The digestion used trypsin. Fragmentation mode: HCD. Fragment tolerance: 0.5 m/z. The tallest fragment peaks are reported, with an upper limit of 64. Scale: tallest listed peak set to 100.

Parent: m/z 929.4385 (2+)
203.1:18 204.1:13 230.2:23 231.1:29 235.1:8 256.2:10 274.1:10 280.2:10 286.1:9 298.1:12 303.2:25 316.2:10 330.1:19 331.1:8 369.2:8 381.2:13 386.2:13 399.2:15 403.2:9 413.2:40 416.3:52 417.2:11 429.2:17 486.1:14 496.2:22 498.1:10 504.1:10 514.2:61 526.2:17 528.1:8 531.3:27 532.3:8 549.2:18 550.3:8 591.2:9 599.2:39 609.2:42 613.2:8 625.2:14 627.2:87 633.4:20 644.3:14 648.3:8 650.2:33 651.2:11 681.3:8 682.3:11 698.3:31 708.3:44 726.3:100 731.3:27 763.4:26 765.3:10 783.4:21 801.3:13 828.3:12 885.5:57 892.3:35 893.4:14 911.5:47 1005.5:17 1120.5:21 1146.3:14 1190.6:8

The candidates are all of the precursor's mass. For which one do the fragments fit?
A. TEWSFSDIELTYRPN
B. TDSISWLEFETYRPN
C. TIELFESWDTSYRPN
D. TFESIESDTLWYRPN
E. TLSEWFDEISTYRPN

Option A. The counts of b and y ions that match are 11 for A, 7 for B, 3 for C, 4 for D and 4 for E.

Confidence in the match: high, 99%
Interpreted peaks: 230.2 (y2), 386.2 (y3), 549.2 (y4), 650.2 (y5), 763.4 (y6), 892.3 (y7), 1005.5 (y8), 1120.5 (y9), 231.1 (b2), 504.1 (b4), 369.2 (y3-NH3), 531.3 (y4-H2O), 399.2 (b3-H2O), 486.1 (b4-H2O), 203.1 (a2), 633.4 (b5-H2O or y5-NH3), 532.3 (y4-H2O isotope), 550.3 (y4 isotope), 893.4 (y7 isotope)